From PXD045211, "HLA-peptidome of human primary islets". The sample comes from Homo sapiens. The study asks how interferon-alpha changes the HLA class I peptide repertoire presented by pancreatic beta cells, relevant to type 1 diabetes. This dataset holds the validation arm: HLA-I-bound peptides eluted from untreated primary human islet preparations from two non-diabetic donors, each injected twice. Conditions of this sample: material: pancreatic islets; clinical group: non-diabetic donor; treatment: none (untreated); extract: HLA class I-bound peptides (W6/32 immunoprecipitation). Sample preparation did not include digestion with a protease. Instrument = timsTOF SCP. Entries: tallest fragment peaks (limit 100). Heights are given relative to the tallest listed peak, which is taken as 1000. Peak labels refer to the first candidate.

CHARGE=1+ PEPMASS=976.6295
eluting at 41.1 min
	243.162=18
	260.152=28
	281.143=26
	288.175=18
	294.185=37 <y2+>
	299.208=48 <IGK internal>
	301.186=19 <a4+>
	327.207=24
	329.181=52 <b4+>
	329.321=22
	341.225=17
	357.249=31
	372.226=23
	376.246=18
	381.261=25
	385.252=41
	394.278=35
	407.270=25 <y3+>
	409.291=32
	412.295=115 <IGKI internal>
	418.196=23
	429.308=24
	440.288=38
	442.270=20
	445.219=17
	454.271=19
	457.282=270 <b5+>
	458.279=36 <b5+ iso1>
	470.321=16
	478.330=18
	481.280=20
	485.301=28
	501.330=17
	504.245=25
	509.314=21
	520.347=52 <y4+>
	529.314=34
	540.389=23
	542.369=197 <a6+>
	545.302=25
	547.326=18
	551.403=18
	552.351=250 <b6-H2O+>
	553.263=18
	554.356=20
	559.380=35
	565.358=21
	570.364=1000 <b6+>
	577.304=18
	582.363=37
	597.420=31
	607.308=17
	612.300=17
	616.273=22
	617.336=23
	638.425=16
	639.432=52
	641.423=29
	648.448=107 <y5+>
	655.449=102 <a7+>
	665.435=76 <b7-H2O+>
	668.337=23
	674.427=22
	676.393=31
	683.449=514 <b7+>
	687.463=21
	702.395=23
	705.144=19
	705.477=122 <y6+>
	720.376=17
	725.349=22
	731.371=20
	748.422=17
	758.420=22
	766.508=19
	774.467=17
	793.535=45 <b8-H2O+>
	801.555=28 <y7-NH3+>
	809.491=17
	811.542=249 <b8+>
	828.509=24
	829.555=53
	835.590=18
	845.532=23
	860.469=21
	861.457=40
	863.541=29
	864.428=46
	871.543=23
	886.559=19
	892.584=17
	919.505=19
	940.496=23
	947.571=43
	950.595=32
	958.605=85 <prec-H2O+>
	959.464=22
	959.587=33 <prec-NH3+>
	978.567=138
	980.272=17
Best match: SAIGKILKF
Est. probability: 99%
Modifications: none
Monoisotopic mass: 975.6117 Da
Intensity explained: 63%
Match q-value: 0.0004
From protein: Ran-binding protein 6 (RANBP6, O60518)
Protein's organism: Homo sapiens